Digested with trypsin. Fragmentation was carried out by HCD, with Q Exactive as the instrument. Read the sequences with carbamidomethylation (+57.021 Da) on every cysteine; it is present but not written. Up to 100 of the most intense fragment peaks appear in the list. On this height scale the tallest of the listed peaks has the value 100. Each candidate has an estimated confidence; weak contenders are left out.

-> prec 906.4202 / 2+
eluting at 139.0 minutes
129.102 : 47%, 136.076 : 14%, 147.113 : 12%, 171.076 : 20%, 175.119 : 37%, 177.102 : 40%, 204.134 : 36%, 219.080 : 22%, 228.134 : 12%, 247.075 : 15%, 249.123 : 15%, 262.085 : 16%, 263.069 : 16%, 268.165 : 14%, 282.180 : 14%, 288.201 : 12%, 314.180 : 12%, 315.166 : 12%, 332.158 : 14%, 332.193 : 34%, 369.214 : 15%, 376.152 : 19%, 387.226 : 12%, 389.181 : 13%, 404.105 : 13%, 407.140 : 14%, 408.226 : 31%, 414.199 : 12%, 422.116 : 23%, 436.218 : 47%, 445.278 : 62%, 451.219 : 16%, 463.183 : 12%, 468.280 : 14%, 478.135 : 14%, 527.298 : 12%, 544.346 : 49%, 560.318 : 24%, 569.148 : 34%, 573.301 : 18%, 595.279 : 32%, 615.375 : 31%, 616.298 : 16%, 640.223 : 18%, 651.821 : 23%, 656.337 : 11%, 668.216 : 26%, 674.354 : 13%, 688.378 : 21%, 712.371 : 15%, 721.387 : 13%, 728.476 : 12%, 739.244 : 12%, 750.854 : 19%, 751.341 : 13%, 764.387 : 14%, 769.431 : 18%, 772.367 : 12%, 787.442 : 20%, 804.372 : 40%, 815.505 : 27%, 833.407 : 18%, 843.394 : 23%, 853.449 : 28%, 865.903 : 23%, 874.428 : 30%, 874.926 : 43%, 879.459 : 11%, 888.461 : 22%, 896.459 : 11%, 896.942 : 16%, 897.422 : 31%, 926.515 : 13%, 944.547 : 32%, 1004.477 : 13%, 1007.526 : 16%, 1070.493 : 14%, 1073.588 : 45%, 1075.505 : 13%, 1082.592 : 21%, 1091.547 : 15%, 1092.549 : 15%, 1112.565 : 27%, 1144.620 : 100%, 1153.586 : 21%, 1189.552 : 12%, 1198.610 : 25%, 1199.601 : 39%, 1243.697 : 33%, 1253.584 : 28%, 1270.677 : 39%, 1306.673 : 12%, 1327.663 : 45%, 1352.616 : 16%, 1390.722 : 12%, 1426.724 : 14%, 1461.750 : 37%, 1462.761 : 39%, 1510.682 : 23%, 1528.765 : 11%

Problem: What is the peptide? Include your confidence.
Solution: CTCM(+15.99)VAEESAIVLQGK
ID confidence: very high
Could also be: nothing close

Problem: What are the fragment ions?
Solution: 129.102 [y1-H2O+], 147.113 [y1+], 204.134 [y2+], 262.085 [b2+], 314.180 [y3-H2O+], 315.166 [y3-NH3+], 332.193 [y3+], 404.105 [b3-H2O+], 407.140 [int CM(+15.99)V], 422.116 [b3+], 445.278 [y4+], 544.346 [y5+], 569.148 [b4+], 640.223 [a5+], 668.216 [b5+], 728.476 [y7+], 815.505 [y8+], 897.422 [precursor-H2O++], 944.547 [y9+], 1073.588 [y10+], 1144.620 [y11+], 1243.697 [y12+], 1390.722 [y13+]

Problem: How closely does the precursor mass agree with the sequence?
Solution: m/z (calc) = 906.4204; error = -0.3 ppm.